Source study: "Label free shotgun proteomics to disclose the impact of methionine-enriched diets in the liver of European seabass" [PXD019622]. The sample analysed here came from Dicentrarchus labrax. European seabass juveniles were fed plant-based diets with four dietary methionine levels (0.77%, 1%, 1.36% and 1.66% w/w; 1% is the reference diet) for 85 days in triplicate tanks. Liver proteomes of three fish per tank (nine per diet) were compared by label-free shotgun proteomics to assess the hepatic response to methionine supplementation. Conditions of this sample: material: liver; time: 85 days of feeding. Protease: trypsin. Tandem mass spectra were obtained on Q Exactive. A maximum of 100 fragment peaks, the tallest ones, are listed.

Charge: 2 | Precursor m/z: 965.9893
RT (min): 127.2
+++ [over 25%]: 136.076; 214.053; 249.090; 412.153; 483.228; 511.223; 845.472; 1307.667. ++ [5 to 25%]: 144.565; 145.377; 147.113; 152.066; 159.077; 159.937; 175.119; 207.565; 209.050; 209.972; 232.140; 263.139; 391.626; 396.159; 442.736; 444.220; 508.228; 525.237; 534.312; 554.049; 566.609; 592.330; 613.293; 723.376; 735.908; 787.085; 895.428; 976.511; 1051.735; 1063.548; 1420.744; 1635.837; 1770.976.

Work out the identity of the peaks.
y1+ = 147.113, y6+ = 592.330, y9+ = 845.472, y10+ = 976.511, y11+ = 1063.548, y13+ = 1307.667, y14+ = 1420.744, b2+ = 249.090, b3+ = 412.153, b4+ = 511.223, a4+ = 483.228, int YV = 263.139, imm. Y = 136.076

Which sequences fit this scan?
TM(ox)YVIPFSMGPVGSTLSK, probability 99%

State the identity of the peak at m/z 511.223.
At m/z 511.223 the ion is b4+, which denotes the first 4 residues (TMYV), charge 1+.

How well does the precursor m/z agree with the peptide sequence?
A theoretical m/z of 965.9863 puts the error at +3.1 ppm.

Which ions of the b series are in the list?
b2, b3 and b4.